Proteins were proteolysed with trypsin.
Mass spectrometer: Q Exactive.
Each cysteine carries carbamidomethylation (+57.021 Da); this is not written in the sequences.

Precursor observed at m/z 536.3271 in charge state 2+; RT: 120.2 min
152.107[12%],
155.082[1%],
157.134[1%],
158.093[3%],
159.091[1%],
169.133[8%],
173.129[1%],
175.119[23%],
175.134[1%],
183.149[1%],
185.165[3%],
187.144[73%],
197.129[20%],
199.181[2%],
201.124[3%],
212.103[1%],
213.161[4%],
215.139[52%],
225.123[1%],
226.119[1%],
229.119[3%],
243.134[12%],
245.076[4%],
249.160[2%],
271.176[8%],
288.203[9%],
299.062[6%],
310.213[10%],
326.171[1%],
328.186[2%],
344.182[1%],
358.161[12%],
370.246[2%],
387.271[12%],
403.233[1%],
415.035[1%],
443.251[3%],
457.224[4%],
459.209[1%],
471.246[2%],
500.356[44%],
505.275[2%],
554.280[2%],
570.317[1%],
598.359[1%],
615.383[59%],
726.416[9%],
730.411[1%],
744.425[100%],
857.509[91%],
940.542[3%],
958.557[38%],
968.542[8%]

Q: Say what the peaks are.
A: 175.12 y1, 288.20 y2, 387.27 y3, 500.36 y4, 615.38 y5, 744.43 y6, 857.51 y7, 958.56 y8, 215.14 b2, 158.09 y1-NH3, 271.18 y2-NH3, 370.25 y3-NH3, 598.36 y5-NH3, 726.42 y6-H2O, 940.54 y8-H2O, 197.13 b2-H2O, 310.21 b3-H2O, 554.28 b5-H2O, 187.14 a2, 185.17 internal LV-CO, 201.12 internal DL-CO, 213.16 internal LV, 225.12 internal IE-H2O, 229.12 internal DL, 243.13 internal IE, 245.08 internal ED, 326.17 internal TIE-H2O, 328.19 internal DLV, 344.18 internal TIE, 358.16 internal IED, 459.21 internal TIED, 471.25 internal IEDL

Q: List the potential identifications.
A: LTIEDLVLR, probability 99%

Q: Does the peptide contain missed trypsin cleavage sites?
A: It has none.

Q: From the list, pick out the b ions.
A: b2.